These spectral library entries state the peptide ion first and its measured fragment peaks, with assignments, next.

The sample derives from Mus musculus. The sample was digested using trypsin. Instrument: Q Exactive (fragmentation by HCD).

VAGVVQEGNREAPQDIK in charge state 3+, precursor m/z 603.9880
1451.681; 11
1380.658; 15
1224.562; 12
1040.518; 12
982.424; 11
863.451; 12
855.945; 57 = y16++
820.425; 100 = y15++
791.910; 13 = y14++
781.878; 20
781.379; 16
742.380; 85 = y13++
732.853; 9
692.848; 27 = y12++
684.340; 9 = y12-NH3++
668.335; 17
649.319; 15
638.364; 9
600.337; 19 = y5
594.799; 15
571.330; 31
525.278; 24
521.254; 23
518.777; 20
511.263; 9
486.796; 9
433.741; 15
341.148; 15 = internal PQD
327.205; 15 = b4
299.209; 25 = a4
260.198; 49 = y2
228.135; 39 = b3
201.123; 10
199.181; 11
171.113; 36 = b2
147.113; 27 = y1
143.118; 53 = a2
136.076; 10
130.087; 13 = y1-NH3
129.103; 41 = y1-H2O
P(correct): 99%

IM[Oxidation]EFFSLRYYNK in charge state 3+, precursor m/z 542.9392
1237.635; 9 = y9
1090.568; 22 = y8
943.500; 20 = y7
771.432; 10
757.358; 21 = y11++
749.385; 10
747.427; 24
725.359; 22 = y11-CH4SO++
683.844; 30 = y10++
676.348; 12
675.855; 10
674.839; 10 = y10-H2O++
634.343; 100
619.324; 16 = y9++
563.306; 20
545.790; 14 = y8++
521.607; 15 = parent-CH4SO+++
449.269; 17
436.750; 16
434.262; 13
424.156; 11 = internal M[Oxidation]EF
339.167; 32
335.193; 16
325.036; 10
311.172; 15
277.086; 11
272.172; 13
261.157; 14 = y2
261.127; 11 = b2
249.124; 12
226.119; 9
197.129; 15 = b2-CH4SO
185.165; 9
180.102; 54
169.134; 9
147.113; 30 = y1
136.076; 16 = imm Y
130.087; 21 = y1-NH3
129.103; 91 = y1-H2O
120.081; 72 = imm F
P(correct): 99%

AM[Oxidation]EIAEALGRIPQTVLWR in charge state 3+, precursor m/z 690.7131
1208.693; 27 = y10-NH3
1121.656; 8
1007.626; 17
993.456; 12
926.528; 100 = y16++
917.523; 8 = y16-H2O++
908.549; 80
907.547; 59
906.545; 17
899.514; 13 = y7
862.007; 45 = y15++
805.464; 89 = y14++
794.462; 44
793.460; 24
769.943; 39 = y13++
723.424; 15
722.421; 10
705.425; 29 = y12++
669.906; 13 = y11++
669.383; 16 = parent-CH4SO+++
613.364; 19 = y10++
522.306; 8
519.295; 8
478.269; 14
471.256; 14
409.219; 8
372.189; 12
348.123; 32 = b3
301.151; 20
270.109; 10
219.081; 23 = b2
217.082; 12
202.083; 15
202.054; 12
199.181; 8
193.098; 13
189.087; 8
175.119; 9 = y1
171.113; 13 = internal LG
143.118; 19 = internal LG-CO
P(correct): 99%